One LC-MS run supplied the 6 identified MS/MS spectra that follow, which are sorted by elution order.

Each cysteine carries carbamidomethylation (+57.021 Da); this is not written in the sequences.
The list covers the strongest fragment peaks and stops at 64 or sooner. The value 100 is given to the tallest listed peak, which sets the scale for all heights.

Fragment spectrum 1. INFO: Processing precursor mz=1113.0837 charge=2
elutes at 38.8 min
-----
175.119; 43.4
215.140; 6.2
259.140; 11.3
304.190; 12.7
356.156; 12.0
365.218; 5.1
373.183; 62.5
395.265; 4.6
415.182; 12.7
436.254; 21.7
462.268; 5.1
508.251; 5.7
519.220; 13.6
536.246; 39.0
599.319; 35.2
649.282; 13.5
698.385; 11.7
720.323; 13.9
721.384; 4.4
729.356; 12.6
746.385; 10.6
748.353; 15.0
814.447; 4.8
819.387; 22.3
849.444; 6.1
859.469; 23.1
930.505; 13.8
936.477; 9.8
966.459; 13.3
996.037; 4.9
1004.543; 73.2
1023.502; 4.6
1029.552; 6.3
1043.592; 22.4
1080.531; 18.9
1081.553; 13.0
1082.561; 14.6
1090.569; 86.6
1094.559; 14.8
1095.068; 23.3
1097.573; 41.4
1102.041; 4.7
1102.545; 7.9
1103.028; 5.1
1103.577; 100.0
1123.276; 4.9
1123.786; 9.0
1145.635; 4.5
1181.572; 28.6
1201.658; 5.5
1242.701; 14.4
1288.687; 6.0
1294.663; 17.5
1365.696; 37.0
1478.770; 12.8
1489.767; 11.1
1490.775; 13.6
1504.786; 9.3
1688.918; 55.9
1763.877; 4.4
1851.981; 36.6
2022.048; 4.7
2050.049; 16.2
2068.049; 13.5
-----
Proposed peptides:
- SERYPIIAITGSSGAGTTSVTR as its M+1 isotope, 0.99
Calculated mass: 2223.1495 Da; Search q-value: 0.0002; Observed mass: 2224.153 Da (M+1 peak)
Identified fragments: y1 = 175.12, y4 = 462.27, y7 = 721.38, y9 = 849.44, y10 = 936.48, y11 = 1023.50, y12 = 1080.53, y13 = 1181.57, y14 = 1294.66, y15 = 1365.70, y16 = 1478.77, y18 = 1688.92, y19 = 1851.98, y20^2 = 1004.54, b3 = 373.18, b4 = 536.25, b6 = 746.39, b7 = 859.47, b8 = 930.51, b9 = 1043.59, b11 = 1201.66, b12 = 1288.69, b21 = 2050.05, y2-NH3 = 259.14, y20-NH3^2 = 996.04, b3-NH3 = 356.16, b4-NH3 = 519.22, b6-NH3 = 729.36, a4 = 508.25, a21 = 2022.05, prec-H2O^2 = 1103.58, internal-IT = 215.14, internal-PIIA = 395.27

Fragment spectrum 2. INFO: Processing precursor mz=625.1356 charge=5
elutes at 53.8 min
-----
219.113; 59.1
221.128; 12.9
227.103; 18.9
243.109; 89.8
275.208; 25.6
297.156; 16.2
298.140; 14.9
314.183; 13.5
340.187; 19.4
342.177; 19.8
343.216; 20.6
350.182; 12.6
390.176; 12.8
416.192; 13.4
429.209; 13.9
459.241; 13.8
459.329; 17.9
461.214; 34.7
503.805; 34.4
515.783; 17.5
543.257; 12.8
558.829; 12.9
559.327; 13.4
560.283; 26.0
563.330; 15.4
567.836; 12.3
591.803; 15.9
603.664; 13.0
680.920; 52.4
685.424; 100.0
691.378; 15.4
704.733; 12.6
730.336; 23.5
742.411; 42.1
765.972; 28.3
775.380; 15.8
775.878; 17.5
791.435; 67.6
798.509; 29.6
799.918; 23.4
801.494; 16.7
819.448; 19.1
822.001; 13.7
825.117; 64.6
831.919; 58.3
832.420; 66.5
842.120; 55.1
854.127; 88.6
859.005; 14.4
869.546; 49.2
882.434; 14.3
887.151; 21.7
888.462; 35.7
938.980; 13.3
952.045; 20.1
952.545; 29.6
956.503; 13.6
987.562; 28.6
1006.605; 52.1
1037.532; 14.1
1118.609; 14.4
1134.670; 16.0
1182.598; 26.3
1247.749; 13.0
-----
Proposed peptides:
- AFGGQVSTFGGHAWDAGLILQHAIPEALKK as its M+2 isotope, 0.99
Calculated mass: 3118.6352 Da; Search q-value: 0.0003; Observed mass: 3120.642 Da (M+2 peak)
Identified fragments: y2 = 275.21, y4 = 459.33, y6 = 685.42, y6^2 = 343.22, y7 = 798.51, y8 = 869.55, y9 = 1006.61, y9^2 = 503.81, y10 = 1134.67, y10^2 = 567.84, y11 = 1247.75, y12^2 = 680.92, y14^2 = 765.97, y15^2 = 801.49, y16^2 = 859.01, y17^2 = 952.05, y18^2 = 987.56, y21^3 = 742.41, y22^3 = 791.44, y23^3 = 825.12, y24^3 = 854.13, y25^3 = 887.15, b2 = 219.11, b5 = 461.21, b6 = 560.28, y10-H2O^2 = 558.83, y10-NH3^2 = 559.33, b6-NH3 = 543.26, internal-PE = 227.10, internal-GGQ = 243.11, internal-PEA = 298.14, internal-IPE = 340.19, internal-GGQV = 342.18, internal-FGGQ = 390.18, y17^2 13C = 952.55

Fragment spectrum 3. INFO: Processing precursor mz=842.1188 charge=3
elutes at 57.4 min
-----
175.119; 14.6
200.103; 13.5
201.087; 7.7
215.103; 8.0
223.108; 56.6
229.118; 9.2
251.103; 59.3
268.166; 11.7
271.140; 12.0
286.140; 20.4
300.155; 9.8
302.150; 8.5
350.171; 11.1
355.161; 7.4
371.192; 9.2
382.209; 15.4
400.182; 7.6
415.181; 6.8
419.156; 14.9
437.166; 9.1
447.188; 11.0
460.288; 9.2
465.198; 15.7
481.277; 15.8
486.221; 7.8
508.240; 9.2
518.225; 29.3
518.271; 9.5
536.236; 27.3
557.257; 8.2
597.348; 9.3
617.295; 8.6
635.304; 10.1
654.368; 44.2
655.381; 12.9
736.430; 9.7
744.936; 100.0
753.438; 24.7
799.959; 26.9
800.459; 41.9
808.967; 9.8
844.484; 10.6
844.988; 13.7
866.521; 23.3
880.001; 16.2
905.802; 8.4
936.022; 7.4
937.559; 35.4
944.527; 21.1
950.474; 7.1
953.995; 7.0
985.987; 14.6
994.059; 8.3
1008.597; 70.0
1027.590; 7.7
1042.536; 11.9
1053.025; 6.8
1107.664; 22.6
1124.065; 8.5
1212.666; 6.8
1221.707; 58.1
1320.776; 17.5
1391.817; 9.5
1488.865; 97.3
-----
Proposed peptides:
- SYVDAVEAAQPAVNVAALVGHTALR as its M+2 isotope, 0.99
Calculated mass: 2521.3289 Da; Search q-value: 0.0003; Observed mass: 2523.335 Da (M+2 peak)
Identified fragments: y1 = 175.12, y4 = 460.29, y5 = 597.35, y6 = 654.37, y7 = 753.44, y8 = 866.52, y9 = 937.56, y10 = 1008.60, y11 = 1107.66, y12 = 1221.71, y13 = 1320.78, y14 = 1391.82, y15 = 1488.87, y15^2 = 744.94, y16^2 = 808.97, y17^2 = 844.48, y18^2 = 880.00, y19^2 = 944.53, y20^2 = 994.06, b2 = 251.10, b3 = 350.17, b4 = 465.20, b5 = 536.24, b6 = 635.30, y15-NH3^2 = 736.43, y16-H2O^2 = 799.96, y16-NH3^2 = 800.46, b4-H2O = 447.19, b5-H2O = 518.23, b6-H2O = 617.30, a2 = 223.11, a5 = 508.24, internal-AQ = 200.10, internal-EA = 201.09, internal-VD = 215.10, internal-VE = 229.12, internal-PAV = 268.17, internal-AAQ = 271.14, internal-VDA = 286.14, internal-AVE = 300.16, internal-AVEA = 371.19, internal-PAVN = 382.21, internal-EAAQ = 400.18, internal-DAVE = 415.18, internal-PAVNV = 481.28, y17^2 13C = 844.99

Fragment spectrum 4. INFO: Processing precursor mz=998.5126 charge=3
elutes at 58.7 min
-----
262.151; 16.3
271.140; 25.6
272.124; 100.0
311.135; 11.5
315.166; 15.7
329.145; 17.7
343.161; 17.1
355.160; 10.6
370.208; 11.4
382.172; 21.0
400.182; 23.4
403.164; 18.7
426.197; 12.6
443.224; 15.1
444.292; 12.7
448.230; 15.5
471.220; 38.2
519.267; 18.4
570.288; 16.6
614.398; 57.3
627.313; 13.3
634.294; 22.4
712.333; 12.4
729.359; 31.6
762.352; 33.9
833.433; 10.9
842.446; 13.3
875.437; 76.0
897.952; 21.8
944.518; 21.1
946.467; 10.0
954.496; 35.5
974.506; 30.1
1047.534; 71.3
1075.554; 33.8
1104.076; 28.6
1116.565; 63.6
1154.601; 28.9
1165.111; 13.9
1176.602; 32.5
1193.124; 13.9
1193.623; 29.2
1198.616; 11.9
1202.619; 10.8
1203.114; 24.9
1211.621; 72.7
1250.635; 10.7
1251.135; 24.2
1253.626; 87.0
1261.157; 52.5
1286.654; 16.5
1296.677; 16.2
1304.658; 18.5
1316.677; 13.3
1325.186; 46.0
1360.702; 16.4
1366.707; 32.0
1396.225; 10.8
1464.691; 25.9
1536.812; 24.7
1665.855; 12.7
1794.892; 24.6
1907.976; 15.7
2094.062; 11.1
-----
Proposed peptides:
- AEAAGAVNTLWIEEGLIHGDNTDGIGLVR as its M+2 isotope, 0.99
Calculated mass: 2990.5098 Da; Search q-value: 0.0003; Observed mass: 2992.516 Da (M+2 peak)
Identified fragments: y4 = 444.29, y6 = 614.40, y9 = 944.52, y11 = 1116.57, y12 = 1253.63, y12^2 = 627.31, y13 = 1366.71, y15 = 1536.81, y16 = 1665.86, y16^2 = 833.43, y17 = 1794.89, y17^2 = 897.95, y18 = 1907.98, y18^2 = 954.50, y19 = 2094.06, y19^2 = 1047.53, y20^2 = 1104.08, y21^2 = 1154.60, y22^2 = 1211.62, y23^2 = 1261.16, y24^2 = 1296.68, y25^2 = 1325.19, y26^2 = 1360.70, y27^2 = 1396.23, b3 = 272.12, b4 = 343.16, b5 = 400.18, b6 = 471.22, b7 = 570.29, y22-H2O^2 = 1202.62, y22-NH3^2 = 1203.11, y25-NH3^2 = 1316.68, b5-H2O = 382.17, a4 = 315.17, a6 = 443.22, internal-AAGA = 271.14, internal-EAAG = 329.15

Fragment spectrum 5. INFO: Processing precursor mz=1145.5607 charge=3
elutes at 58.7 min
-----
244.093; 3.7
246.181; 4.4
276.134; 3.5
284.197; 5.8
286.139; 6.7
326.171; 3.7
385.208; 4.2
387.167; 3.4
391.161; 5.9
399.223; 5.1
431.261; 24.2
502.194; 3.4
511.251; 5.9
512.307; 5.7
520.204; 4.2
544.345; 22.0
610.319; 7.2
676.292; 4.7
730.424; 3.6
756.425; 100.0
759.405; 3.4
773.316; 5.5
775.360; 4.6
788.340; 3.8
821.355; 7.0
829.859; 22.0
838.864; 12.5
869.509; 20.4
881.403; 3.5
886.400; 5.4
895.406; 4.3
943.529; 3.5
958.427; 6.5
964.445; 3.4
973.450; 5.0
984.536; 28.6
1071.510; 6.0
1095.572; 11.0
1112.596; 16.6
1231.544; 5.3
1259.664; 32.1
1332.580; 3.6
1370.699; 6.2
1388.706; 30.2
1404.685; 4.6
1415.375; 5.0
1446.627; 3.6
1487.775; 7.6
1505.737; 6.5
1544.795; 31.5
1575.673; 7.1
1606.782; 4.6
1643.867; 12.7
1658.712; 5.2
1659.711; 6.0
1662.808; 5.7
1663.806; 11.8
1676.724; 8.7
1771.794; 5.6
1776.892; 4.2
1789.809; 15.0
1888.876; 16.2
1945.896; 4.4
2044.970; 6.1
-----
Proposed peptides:
- LSDDAGYVHLCTNETIVGVEFQDIPDIGQVK as its M+2 isotope, 0.99
Calculated mass: 3431.6555 Da; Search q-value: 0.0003; Observed mass: 3433.660 Da (M+2 peak)
Identified fragments: y2 = 246.18, y4 = 431.26, y5 = 544.35, y7 = 756.43, y8 = 869.51, y9 = 984.54, y10 = 1112.60, y11 = 1259.66, y12 = 1388.71, y13 = 1487.78, y14 = 1544.80, y15 = 1643.87, b9 = 958.43, b10 = 1071.51, b11 = 1231.54, b12 = 1332.58, b13 = 1446.63, b14 = 1575.67, b14^2 = 788.34, b15 = 1676.72, b15^2 = 838.86, b16 = 1789.81, b16^2 = 895.41, b17 = 1888.88, b18 = 1945.90, b18^2 = 973.45, b19 = 2044.97, y10-NH3 = 1095.57, y12-H2O = 1370.70, b15-H2O = 1658.71, b15-H2O^2 = 829.86, b16-H2O = 1771.79, b16-H2O^2 = 886.40, b18-H2O^2 = 964.45, internal-NE = 244.09, internal-FQ = 276.13, internal-GVE = 286.14, internal-DIP = 326.17, internal-VGVE = 385.21, internal-FQD = 391.16, internal-PDIGQ = 511.25, internal-EFQD = 520.20, internal-PDIGQV = 610.32, b15-H2O 13C = 1659.71

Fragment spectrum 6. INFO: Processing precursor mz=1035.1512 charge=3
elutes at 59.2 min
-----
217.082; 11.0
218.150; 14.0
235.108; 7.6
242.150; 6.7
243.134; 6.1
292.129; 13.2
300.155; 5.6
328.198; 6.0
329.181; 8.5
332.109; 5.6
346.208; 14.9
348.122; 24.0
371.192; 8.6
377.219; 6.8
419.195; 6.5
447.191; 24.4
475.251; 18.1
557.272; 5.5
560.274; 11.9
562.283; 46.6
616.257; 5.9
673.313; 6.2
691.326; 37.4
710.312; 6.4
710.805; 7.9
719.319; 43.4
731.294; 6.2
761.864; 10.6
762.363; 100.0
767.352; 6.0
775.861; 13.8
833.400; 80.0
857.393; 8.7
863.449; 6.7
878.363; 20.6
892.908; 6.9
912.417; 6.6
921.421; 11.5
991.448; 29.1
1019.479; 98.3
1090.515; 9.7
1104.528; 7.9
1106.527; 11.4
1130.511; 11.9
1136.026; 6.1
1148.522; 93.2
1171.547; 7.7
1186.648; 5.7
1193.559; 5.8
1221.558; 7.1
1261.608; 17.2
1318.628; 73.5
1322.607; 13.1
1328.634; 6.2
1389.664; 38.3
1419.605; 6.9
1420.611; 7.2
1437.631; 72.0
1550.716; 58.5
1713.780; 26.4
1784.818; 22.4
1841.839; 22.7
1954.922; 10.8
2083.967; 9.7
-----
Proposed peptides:
- TDMVIFRENSEDIYAGIEWAAESEQAK as its M+1 isotope, 0.99
Calculated mass: 3101.4288 Da; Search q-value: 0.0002; Observed mass: 3102.432 Da (M+1 peak)
Identified fragments: y2 = 218.15, y3 = 346.21, y4 = 475.25, y5 = 562.28, y6 = 691.33, y7 = 762.36, y8 = 833.40, y9 = 1019.48, y10 = 1148.52, y11 = 1261.61, y12 = 1318.63, y13 = 1389.66, y23^2 = 1328.63, b2 = 217.08, b3 = 348.12, b4 = 447.19, b5 = 560.27, b7 = 863.45, b9 = 1106.53, b10 = 1193.56, b11 = 1322.61, b12 = 1437.63, b12^2 = 719.32, b13 = 1550.72, b13^2 = 775.86, b14 = 1713.78, b14^2 = 857.39, b15 = 1784.82, b15^2 = 892.91, b16 = 1841.84, b16^2 = 921.42, b17 = 1954.92, b18 = 2083.97, y3-H2O = 328.20, y3-NH3 = 329.18, y6-H2O = 673.31, y10-H2O = 1130.51, b12-NH3 = 1420.61, b12-H2O^2 = 710.31, b12-NH3^2 = 710.81, b13-NH3^2 = 767.35, b16-H2O^2 = 912.42, a4 = 419.20, internal-YA = 235.11, internal-AGI = 242.15, internal-IE = 243.13, internal-YAG = 292.13, internal-GIE = 300.16, internal-SED = 332.11, internal-AGIE = 371.19

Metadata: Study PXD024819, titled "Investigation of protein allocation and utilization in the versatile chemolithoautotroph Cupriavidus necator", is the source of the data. This one is from Cupriavidus necator H16. Sample details: strain: H16 (DSM 428); genome: GCA_000009285.2; material: whole cells; setting: chemostat steady state; medium: minimal medium, ammonium limitation (fructose carbon source); dilution rate: 0.20 per hour. Digestion: trypsin. Setup: Q Exactive HF, HCD.